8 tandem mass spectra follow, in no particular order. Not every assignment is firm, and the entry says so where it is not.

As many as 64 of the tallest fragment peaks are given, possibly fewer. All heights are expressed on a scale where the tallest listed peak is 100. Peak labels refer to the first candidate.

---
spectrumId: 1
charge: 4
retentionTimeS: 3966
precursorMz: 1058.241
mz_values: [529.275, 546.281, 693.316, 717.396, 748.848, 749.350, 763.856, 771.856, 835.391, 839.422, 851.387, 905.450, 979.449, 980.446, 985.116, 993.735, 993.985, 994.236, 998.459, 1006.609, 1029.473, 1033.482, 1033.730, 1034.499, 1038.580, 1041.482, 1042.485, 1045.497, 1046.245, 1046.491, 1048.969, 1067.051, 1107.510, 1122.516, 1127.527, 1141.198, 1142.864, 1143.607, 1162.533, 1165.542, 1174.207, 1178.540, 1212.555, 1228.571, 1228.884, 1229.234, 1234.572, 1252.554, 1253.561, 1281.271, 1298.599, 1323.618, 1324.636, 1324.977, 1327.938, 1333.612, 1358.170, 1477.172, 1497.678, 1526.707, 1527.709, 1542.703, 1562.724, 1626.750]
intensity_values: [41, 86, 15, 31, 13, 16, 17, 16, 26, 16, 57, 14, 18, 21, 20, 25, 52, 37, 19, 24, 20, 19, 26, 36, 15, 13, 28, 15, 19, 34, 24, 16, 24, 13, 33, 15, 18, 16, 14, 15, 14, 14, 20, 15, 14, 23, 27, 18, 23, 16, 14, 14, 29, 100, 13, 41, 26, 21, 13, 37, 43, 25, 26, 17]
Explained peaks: 546.281: y4 | 851.387: y7 | 1527.709: b15+i | 1333.612: b26^2 | 529.275: b5 | 1526.707: b15 | 1107.510: y9 | 980.446: y8+i | 1477.172: b29^2 | 979.449: y8 | 763.856: b15^2 | 693.316: y5 | 1178.540: y10
Proposed peptide: DRVSAPPGSSAQQNMPPQMM(diox)GGPIQASAEVAQQGTM(ox)WQGR [0.20]; alternatively DRVSAPPGSSAQQNMPPQM(diox)MGGPIQASAEVAQQGTM(ox)WQGR [0.15]; alternatively another sequence or form [0.65]
Too few site-determining ions to place the modification firmly.

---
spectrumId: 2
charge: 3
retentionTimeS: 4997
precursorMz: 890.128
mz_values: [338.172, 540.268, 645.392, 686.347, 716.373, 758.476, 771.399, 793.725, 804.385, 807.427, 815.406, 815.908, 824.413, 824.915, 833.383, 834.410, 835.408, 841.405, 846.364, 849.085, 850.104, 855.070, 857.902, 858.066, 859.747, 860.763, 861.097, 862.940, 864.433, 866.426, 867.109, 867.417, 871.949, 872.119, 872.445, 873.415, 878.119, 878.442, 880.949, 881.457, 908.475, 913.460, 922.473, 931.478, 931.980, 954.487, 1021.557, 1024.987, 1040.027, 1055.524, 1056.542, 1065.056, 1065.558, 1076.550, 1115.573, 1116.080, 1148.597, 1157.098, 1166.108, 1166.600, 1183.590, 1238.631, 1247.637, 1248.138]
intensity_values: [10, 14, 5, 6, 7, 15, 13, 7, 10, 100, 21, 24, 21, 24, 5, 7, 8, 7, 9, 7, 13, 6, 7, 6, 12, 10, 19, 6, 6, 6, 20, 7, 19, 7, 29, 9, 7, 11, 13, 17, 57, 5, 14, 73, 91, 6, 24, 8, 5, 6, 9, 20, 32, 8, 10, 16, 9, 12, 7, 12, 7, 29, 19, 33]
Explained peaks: none made
Proposed peptide: no reliable match

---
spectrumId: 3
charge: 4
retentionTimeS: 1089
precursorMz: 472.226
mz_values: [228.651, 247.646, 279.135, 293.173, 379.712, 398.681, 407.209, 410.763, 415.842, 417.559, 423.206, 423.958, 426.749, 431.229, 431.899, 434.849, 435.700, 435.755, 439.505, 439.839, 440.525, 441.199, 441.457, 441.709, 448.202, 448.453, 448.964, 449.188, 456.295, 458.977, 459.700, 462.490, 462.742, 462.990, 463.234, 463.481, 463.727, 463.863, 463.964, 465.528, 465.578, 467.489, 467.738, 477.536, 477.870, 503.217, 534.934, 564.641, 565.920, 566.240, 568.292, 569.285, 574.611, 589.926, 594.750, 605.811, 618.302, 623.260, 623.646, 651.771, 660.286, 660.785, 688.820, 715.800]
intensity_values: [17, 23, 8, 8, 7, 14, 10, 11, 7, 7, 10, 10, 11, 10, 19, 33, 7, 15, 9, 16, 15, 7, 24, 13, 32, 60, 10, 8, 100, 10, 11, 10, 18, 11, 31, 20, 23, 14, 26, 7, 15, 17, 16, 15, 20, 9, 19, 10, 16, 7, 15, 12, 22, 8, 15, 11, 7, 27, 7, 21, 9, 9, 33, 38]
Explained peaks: none made
Proposed peptide: unidentified

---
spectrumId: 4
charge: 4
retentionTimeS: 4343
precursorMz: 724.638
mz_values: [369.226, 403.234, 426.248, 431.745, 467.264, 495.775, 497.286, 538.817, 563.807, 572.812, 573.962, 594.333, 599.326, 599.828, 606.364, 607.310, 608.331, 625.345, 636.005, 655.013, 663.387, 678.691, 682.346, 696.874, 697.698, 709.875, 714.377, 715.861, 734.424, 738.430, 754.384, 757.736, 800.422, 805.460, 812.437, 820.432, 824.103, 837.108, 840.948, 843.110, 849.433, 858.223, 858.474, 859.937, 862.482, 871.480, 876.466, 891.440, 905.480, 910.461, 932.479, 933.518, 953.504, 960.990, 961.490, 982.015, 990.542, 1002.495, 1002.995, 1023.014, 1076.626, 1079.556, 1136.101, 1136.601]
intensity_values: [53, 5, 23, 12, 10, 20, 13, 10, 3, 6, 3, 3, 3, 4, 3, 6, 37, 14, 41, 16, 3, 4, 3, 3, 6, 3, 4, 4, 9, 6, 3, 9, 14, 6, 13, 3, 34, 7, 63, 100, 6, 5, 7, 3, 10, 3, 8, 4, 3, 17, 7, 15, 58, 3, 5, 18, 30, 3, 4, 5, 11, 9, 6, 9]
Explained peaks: none made
Proposed peptide: unassigned

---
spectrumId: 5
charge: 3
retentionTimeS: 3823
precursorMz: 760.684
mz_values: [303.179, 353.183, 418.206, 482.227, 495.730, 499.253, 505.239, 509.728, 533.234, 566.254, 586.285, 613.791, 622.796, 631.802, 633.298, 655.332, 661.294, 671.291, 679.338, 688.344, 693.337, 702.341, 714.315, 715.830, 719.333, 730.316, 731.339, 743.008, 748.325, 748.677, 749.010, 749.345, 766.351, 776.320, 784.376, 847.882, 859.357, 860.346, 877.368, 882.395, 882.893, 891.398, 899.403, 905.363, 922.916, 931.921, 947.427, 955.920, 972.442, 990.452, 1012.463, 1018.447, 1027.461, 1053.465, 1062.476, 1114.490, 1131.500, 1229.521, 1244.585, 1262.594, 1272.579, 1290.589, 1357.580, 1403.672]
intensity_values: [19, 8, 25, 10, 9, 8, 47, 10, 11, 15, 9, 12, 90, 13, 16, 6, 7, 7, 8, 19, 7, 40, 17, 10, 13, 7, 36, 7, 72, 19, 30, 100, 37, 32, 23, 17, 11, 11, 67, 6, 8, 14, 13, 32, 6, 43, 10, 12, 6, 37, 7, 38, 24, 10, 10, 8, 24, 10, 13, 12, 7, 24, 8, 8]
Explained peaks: 749.345: b6 | 748.325: y6 | 877.368: y7 | 505.239: y4 | 766.351: y13^2 | 990.452: y8 | 731.339: b6-18 | 418.206: y3 | 1290.589: b11 | 303.179: y2 | 847.882: y14^2 | 633.298: y5 | 891.398: y15^2 | 1262.594: a11 | 955.920: y16^2 | 860.346: y7-17 | 859.357: y7-18 | 482.227: b4-17 | 1062.476: b9 | 495.730: y8^2 | 586.285: b5 | 353.183: b3-17 | 1403.672: b12 | 499.253: b4 | 882.893: y15-17^2 | 730.316: y6-18 | 1012.463: y17^2 | 1272.579: b11-18 | 655.332: internal-PTDS(fo)IL | 972.442: y8-18 | 882.395: y15-18^2
Proposed peptide: QQIESYPTDS(fo)ILEDQSDQR [0.35]; alternatively QQIESYPT(fo)DSILEDQSDQR [0.10]; alternatively another sequence or form [0.55]
Too few site-determining ions to place the modification firmly.

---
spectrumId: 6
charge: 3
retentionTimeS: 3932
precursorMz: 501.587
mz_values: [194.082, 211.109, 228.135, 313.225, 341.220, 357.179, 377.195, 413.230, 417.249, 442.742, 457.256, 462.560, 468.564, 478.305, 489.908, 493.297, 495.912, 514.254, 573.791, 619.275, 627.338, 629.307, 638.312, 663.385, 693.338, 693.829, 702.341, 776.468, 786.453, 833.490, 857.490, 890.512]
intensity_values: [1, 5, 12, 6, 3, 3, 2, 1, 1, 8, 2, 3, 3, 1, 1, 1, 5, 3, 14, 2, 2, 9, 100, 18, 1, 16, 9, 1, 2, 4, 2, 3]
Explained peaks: 638.312: y10^2 | 693.829: y11-17^2 | 573.791: y9^2 | 228.135: b2 | 702.341: y11^2 | 629.307: y10-18^2 | 442.742: y7^2 | 495.912: precursor-17^3 | 211.109: b2-17 | 468.564: y11^3 | 357.179: b3 | 514.254: y3 | 619.275: b5 | 627.338: y4 | 377.195: y2 | 693.338: y11-18^2
Proposed peptide: VQEFDSGLLHW(ox)R [0.70]; alternatively another sequence or form [0.30]

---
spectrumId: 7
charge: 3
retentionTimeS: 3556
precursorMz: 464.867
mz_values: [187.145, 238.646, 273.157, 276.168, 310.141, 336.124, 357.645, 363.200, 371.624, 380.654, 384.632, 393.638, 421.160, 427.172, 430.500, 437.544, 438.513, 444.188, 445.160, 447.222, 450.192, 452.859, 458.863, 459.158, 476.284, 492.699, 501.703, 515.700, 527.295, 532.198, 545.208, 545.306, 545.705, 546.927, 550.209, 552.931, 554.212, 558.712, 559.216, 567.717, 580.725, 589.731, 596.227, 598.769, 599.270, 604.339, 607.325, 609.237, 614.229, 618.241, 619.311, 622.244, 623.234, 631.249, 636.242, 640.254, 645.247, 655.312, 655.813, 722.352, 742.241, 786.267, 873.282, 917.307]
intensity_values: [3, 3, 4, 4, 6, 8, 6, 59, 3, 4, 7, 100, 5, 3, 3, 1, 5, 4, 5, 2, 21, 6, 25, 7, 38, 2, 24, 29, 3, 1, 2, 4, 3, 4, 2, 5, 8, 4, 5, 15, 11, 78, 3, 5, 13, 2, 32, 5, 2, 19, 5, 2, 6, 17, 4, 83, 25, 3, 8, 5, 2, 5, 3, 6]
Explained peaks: 640.254: y11^2 | 589.731: y10^2 | 363.200: y3 | 476.284: y4 | 607.325: y5 | 458.863: precursor-18^3 | 631.249: y11-18^2 | 580.725: y10-18^2 | 554.212: y9^2 | 917.307: b8 | 786.267: b7 | 276.168: y2 | 380.654: y6^2 | 238.646: y4^2 | 187.145: a2 | 545.705: y9-18^2+i | 427.172: y11^3 | 545.208: y9-18^2
Proposed peptide: ITATMDDMLSTR + a calcium ion in place of two protons (+37.947 Da) (site open) [0.90]
Protein match: AT-rich interactive domain-containing protein 1A (Arid1a, A2BH40)

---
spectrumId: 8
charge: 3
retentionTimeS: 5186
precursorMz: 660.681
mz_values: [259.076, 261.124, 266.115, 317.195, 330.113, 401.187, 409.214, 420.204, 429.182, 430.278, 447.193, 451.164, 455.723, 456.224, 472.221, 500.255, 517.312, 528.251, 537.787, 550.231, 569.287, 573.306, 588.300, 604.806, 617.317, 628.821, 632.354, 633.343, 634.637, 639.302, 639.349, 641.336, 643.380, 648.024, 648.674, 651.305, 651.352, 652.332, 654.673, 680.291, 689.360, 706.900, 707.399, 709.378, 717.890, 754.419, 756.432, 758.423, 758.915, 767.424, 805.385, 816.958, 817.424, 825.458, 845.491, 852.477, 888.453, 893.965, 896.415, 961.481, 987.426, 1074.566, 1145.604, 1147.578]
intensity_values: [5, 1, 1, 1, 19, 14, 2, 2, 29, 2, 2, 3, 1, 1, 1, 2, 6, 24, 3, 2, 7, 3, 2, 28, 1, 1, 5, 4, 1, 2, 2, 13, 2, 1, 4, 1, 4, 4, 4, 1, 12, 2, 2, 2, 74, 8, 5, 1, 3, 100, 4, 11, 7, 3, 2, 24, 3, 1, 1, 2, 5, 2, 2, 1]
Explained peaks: none made
Proposed peptide: none found

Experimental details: Sample: Mus musculus. Nuclear extract anti-ARID1A IP on Protein G Dynabeads, on-bead DSSO cross-linking, Tris quench, LysC/trypsin digestion, high-pH reversed-phase fractionation (8 fractions), nanoLC C18 Orbitrap Lumos, CID-MS2/MS3 targeted on DSSO mass difference. enzyme=trypsin. Mass spectrometer Orbitrap Fusion Lumos, fragmentation CID.